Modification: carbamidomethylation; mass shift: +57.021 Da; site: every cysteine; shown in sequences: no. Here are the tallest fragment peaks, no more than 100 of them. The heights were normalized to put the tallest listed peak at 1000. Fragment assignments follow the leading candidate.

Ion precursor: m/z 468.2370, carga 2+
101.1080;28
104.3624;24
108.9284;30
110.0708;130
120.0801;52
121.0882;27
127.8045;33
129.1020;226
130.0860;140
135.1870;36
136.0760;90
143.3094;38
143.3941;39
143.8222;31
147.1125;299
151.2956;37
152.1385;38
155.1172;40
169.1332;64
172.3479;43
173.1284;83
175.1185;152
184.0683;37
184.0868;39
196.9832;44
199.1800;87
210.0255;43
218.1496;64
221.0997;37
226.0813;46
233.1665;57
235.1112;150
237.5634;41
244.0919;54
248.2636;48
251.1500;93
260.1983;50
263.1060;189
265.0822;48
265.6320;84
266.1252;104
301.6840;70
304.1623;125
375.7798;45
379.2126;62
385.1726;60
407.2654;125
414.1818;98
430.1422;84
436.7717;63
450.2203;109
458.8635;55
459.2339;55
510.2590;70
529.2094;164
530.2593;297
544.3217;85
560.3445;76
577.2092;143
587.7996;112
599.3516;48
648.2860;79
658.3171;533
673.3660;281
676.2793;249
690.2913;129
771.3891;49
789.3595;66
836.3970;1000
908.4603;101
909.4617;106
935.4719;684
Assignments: y1 = 147.1125 | y2 = 260.1983 | y3 = 407.2654 | y4 = 544.3217 | y5 = 673.3660 | y6 = 836.3970 | b2 = 263.1060 | b4 = 529.2094 | b5 = 676.2793 | b6 = 789.3595 | y1-H2O = 129.1020 | y1-NH3 = 130.0860 | a2 = 235.1112 | precursor-H2O^2 = 459.2339 | precursor = 935.4719 | internal M(+31.99)EH = 430.1422 | internal M(+31.99)EHF = 577.2092 | K immonium = 101.1080 | H immonium = 110.0708 | F immonium = 120.0801
Possible peptides:
1. VM(+31.99)EHFIK: 0.90
Modified residues: dioxidation on M2; Chemical formula: C42H66N10O12S; Theoretical neutral mass: 934.4582 Da; Matched intensity: 51%; Backbone bonds with an ion: 6 of 6; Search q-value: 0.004; Protein: Endoplasmic reticulum chaperone BiP (Hspa5, P20029); Residues: 263-269; Measured neutral mass: 934.459 Da; Residues whose order the peaks leave open: none

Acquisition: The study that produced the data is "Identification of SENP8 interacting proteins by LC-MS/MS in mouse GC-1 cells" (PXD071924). The sample is from Mus musculus. Experimental condition: strain: GC-1 spermatogonial cell line; material: cell lysate; extract: anti-Flag immunoprecipitation, in-gel digest. Proteins were subjected to digestion with trypsin. Data were collected on Orbitrap Fusion Lumos. Multiply charged fragments may be listed at their singly charged m/z, since the data were charge-deconvoluted.